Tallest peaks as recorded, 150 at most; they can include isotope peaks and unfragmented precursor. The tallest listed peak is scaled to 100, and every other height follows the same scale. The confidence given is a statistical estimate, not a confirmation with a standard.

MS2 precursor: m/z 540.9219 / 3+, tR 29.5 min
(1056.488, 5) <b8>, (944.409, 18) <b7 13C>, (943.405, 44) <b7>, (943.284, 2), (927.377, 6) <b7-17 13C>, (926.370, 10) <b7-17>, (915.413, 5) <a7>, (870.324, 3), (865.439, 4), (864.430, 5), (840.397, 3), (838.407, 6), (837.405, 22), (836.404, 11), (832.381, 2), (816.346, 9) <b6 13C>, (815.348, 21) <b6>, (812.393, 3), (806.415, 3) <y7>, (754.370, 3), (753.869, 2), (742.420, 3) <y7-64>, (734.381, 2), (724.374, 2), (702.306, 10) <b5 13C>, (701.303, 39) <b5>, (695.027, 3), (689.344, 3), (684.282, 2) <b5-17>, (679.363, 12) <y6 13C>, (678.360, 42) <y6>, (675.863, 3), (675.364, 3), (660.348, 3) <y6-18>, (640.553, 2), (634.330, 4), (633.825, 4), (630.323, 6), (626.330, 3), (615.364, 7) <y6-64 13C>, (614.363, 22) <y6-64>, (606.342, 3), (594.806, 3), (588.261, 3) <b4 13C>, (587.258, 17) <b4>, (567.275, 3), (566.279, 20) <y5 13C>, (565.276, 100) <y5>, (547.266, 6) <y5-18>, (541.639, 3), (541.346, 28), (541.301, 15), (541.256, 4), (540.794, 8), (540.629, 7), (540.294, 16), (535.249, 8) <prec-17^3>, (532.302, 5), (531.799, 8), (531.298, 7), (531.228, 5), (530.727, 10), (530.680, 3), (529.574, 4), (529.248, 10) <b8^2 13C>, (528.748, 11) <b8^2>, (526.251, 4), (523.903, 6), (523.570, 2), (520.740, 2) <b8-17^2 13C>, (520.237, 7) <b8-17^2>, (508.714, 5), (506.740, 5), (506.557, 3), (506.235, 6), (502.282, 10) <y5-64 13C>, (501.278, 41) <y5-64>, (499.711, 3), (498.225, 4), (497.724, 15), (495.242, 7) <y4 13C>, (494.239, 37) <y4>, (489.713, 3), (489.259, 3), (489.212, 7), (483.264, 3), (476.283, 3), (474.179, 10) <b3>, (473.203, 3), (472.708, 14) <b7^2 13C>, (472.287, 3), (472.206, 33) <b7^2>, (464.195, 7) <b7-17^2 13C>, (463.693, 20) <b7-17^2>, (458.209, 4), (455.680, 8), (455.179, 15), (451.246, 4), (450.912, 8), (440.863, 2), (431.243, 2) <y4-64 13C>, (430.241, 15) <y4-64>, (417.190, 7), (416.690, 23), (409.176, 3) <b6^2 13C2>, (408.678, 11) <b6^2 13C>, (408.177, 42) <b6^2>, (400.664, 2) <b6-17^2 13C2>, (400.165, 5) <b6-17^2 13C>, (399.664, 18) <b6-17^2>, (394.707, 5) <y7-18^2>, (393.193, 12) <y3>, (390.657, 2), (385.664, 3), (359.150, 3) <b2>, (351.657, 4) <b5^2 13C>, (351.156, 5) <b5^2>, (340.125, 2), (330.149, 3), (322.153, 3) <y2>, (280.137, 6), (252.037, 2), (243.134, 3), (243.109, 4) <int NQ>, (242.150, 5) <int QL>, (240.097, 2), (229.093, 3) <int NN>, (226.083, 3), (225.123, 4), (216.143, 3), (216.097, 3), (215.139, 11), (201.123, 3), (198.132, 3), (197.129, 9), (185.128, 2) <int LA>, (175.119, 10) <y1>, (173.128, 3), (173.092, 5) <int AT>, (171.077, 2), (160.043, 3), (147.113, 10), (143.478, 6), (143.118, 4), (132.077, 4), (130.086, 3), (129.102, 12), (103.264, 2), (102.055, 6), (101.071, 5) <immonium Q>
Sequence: [Acetyl]-C[Carbamidomethyl]RDLNNQLATAM[Oxidation]R
Reliability: 80%
Measured neutral mass: 1619.744 Da

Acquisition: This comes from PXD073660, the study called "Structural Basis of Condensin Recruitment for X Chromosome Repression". Taxon: Caenorhabditis elegans. Conditions of this sample: treatment: BS3 cross-linking; dose: 0.5 mM BS3; extract: in-gel trypsin digest of cross-linked bands. The protease used was trypsin. Which instrument? Orbitrap Ascend.